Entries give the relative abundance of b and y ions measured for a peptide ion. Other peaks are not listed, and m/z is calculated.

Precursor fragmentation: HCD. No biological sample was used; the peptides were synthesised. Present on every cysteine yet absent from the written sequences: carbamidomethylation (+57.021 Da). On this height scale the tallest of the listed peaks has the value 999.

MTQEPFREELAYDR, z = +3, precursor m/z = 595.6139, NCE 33
175.119 300 y1
233.095 110 b2
290.146 20 y2
361.154 30 b3
453.209 60 y3
490.197 20 b4
524.246 90 y4
526.262 50 y8(2+)
599.796 40 y9(2+)
637.330 80 y5
648.323 999 y10(2+)
712.844 350 y11(2+)
766.373 30 y6
776.873 619 y12(2+)
827.397 559 y13(2+)
895.416 40 y7

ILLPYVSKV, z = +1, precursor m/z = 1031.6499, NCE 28
227.175 110 b2
246.181 30 y2
333.213 100 y3
340.259 80 b3
432.282 110 y4
437.312 30 b4
595.345 20 y5
600.376 90 b5
692.398 999 y6
699.444 240 b6
786.476 40 b7
805.482 200 y7
914.571 70 b8
918.566 30 y8

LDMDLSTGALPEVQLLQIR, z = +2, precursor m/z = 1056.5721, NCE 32
175.119 50 y1
229.118 80 b2
288.203 20 y2
360.159 30 b3
416.262 40 y3
475.186 160 b4
529.346 30 y4
548.330 10 y9(2+)
588.270 40 b5
642.430 40 y5
675.302 20 b6
770.488 50 y6
869.557 60 y7
904.408 40 b9
998.599 20 y8
1017.492 10 b10
1095.652 999 y9
1208.736 230 y10
1279.773 90 y11
1336.795 250 y12
1437.842 170 y13
1524.874 220 y14
1637.958 30 y15

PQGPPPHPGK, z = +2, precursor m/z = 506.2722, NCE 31
147.113 70 y1
204.134 70 y2
226.119 659 b2
283.140 190 b3
301.187 689 y3
356.182 40 b7(2+)
365.206 60 y7(2+)
380.193 20 b4
393.716 20 y8(2+)
433.219 20 b9(2+)
438.246 30 y4
457.746 40 y9(2+)
477.246 30 b5
535.299 70 y5
632.352 200 y6
711.357 410 b7
729.404 250 y7
786.426 999 y8
914.484 60 y9

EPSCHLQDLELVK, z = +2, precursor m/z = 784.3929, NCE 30
147.113 999 y1
227.103 62 b2
246.181 765 y2
359.265 578 y3
488.308 187 y4
540.743 187 b9(2+)
547.814 328 y9(2+)
601.392 421 y5
605.264 328 b10(2+)
611.224 94 b5
627.829 328 y10(2+)
671.345 468 y11(2+)
716.419 234 y6
719.872 937 y12(2+)
724.308 94 b6
844.477 515 y7
957.562 671 y8
967.394 109 b8
1080.478 203 b9
1094.620 437 y9
1209.521 390 b10
1254.651 78 y10
1322.604 281 b11
1341.683 125 y11
1421.673 109 b12

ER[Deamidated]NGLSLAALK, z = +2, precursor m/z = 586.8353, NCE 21
147.113 250 y1
260.197 200 y2
287.135 200 b2
331.234 220 y3
401.178 50 b3
402.271 240 y4
443.771 110 y9(2+)
515.355 210 y5
522.314 30 y10(2+)
571.283 20 b5
602.387 999 y6
715.471 130 y7
772.493 280 y8
886.536 649 y9
913.474 20 b9
1026.558 20 b10

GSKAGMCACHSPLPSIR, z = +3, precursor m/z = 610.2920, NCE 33
175.119 130 y1
273.156 50 b3
344.193 170 b4
401.214 20 b5
453.761 50 y8(2+)
472.288 360 y4
530.710 70 b10(2+)
532.255 20 b6
533.777 50 y9(2+)
569.295 20 y10(2+)
574.226 90 b11(2+)
585.372 20 y5
649.311 110 y11(2+)
682.425 999 y6
714.831 60 y12(2+)
743.342 350 y13(2+)
763.323 20 b8
769.457 470 y7
778.860 470 y14(2+)
842.908 60 y15(2+)
906.516 160 y8
923.353 70 b9
1066.546 60 y9
1137.583 50 y10
1297.614 20 y11

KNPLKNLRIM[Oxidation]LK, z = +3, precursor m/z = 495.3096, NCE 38
147.113 559 y1
243.145 320 b2
260.197 240 y2
407.232 80 y3
452.276 80 y7(2+)
453.282 80 b4
516.323 440 y8(2+)
520.316 40 y4
572.865 320 y9(2+)
581.377 80 b5
612.866 200 b10(2+)
621.392 999 y10(2+)
676.417 80 y5
678.413 200 y11(2+)
789.502 80 y6
903.544 320 y7
1031.639 320 y8
1144.724 80 y9

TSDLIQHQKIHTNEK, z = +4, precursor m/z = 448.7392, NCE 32
147.113 592 y1
189.087 407 b2
304.114 111 b3
314.656 148 y5(2+)
371.198 74 y6(2+)
378.872 111 y9(3+)
390.198 222 y3
421.558 37 y10(3+)
435.246 185 y7(2+)
459.253 296 y11(3+)
468.253 74 b12(3+)
491.246 592 y4
496.948 444 y12(3+)
499.275 111 y8(2+)
530.282 111 b5
535.290 592 y13(3+)
564.301 629 y14(3+)
567.804 925 y9(2+)
628.305 555 y5
631.834 481 y10(2+)
688.376 999 y11(2+)
741.389 259 y6
744.918 370 y12(2+)
802.431 111 y13(2+)
869.484 148 y7
997.543 111 y8
1134.601 37 y9

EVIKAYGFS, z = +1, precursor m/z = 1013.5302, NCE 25
229.118 240 b2
342.202 250 b3
470.297 310 b4
541.334 999 b5
544.240 40 y5
672.335 559 y6
704.398 949 b6
761.419 320 b7
785.419 270 y7
884.488 30 y8
908.488 879 b8

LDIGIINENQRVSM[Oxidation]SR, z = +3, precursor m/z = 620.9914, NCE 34
175.119 62 y1
229.118 284 b2
262.151 25 y2
342.202 25 b3
399.224 123 b4
496.218 25 y4
497.248 62 y8(2+)
512.308 37 b5
561.770 37 y9(2+)
595.287 25 y5
618.791 284 y10(2+)
675.333 654 y11(2+)
731.875 197 y12(2+)
751.388 37 y6
760.386 999 y13(2+)
816.928 284 y14(2+)
874.441 197 y15(2+)

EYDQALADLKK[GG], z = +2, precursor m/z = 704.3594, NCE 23
261.156 270 y1
293.113 110 b2
389.251 220 y2
408.140 70 b3
500.793 40 y8(2+)
502.335 290 y3
536.199 100 b4
558.306 120 y9(2+)
607.236 330 b5
617.362 460 y4
639.838 50 y10(2+)
688.399 999 y5
720.320 190 b6
791.357 80 b7
801.483 679 y6
872.520 420 y7
906.384 70 b8
1000.579 100 y8
1019.468 60 b9
1115.605 170 y9
1147.563 30 b10